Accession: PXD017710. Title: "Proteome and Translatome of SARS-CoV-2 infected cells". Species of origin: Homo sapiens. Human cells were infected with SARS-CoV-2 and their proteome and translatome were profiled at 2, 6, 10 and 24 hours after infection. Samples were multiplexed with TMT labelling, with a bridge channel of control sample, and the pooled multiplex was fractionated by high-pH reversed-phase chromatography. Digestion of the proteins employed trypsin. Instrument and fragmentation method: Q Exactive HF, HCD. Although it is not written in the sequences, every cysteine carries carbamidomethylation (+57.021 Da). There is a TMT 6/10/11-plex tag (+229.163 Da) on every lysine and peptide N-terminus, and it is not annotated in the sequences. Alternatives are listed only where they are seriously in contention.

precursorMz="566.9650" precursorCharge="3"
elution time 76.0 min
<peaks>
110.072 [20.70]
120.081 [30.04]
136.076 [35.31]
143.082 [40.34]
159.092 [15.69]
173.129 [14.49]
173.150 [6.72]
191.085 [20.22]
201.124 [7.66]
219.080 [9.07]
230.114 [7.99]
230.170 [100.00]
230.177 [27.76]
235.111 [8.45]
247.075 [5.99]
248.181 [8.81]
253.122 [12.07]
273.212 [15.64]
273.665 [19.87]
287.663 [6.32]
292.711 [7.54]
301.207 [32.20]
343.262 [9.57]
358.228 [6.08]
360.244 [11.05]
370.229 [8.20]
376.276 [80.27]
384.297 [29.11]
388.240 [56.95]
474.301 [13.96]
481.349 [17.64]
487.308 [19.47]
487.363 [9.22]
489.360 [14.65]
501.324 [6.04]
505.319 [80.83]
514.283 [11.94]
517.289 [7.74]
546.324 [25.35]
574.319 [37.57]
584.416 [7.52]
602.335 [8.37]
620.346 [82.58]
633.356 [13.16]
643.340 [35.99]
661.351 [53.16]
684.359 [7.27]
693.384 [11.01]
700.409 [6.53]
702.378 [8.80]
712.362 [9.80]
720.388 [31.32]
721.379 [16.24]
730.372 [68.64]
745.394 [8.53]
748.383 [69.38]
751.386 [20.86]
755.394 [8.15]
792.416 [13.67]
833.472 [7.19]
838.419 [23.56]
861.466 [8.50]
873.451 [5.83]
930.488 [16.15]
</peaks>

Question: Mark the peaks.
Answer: y1 +K at 376.276, y2 +E at 505.319, y3 +D at 620.346, y4 +M at 751.386, y5 +S at 838.419, b1 +A at 301.207, b2 +S at 388.240, b3 +W at 574.319, b4 +S at 661.351, b5 +S at 748.383, b6 +L at 861.466, y2-H2O at 487.308, y3-H2O at 602.335, b2-H2O at 370.229, b4-H2O at 643.340, b5-H2O at 730.372, b7-H2O at 930.488, a1 at 273.212, a2 at 360.244, a3 at 546.324, a4 at 633.356, a5 at 720.388, a6 at 833.472, int(SL-CO) at 173.129, int(SM-CO) at 191.085, int(SL) at 201.124, int(SM) at 219.080, int(MD) at 247.075, immonium W at 159.092, whole tag at 230.170

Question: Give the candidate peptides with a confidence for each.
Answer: ASWSSLSMDEK
How sure: confident

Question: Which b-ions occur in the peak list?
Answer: b1, b2, b3, b4, b5 and b6.